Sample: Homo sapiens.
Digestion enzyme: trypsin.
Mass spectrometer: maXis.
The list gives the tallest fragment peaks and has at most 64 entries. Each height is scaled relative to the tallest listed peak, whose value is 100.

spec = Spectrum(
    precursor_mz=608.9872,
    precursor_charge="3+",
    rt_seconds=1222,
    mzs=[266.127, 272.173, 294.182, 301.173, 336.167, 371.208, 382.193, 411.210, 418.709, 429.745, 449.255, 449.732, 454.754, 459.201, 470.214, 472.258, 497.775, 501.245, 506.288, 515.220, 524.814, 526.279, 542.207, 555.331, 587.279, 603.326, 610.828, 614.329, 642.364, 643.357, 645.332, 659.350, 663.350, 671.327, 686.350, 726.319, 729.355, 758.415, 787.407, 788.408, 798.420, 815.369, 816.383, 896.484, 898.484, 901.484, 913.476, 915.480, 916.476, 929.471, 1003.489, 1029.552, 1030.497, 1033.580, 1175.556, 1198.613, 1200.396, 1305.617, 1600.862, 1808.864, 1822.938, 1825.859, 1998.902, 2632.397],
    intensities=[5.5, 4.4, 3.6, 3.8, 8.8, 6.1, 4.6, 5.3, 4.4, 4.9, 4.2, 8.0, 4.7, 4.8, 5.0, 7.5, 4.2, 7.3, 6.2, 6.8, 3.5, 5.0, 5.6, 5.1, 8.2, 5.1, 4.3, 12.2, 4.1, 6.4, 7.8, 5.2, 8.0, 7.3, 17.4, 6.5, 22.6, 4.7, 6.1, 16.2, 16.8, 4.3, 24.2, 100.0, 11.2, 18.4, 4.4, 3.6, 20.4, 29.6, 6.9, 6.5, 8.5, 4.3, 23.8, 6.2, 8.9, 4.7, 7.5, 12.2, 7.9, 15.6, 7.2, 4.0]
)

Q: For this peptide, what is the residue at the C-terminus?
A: Lysine, i.e. K.

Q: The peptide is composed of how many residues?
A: Residue count: 16.

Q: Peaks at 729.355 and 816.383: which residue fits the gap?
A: A gap of 87.028 fits serine (S), residue mass 87.032.

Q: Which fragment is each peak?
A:
- y3, 371.208
- y4, 472.258
- b4, 501.245
- y5, 587.279
- b11-H2O(2+), 610.828
- b5, 614.329
- internal-PLVDTH, 663.350
- y6, 686.350
- b6, 729.355
- b14-H2O(2+), 787.407
- b7, 816.383
- y8, 896.484
- b8, 929.471

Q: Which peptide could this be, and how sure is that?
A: RETNLDSLPLVDTHSK
Confidence: 99%

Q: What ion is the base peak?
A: For m/z 896.484, the assignment is y8: the last 8 residues (PLVDTHSK), charge 1+.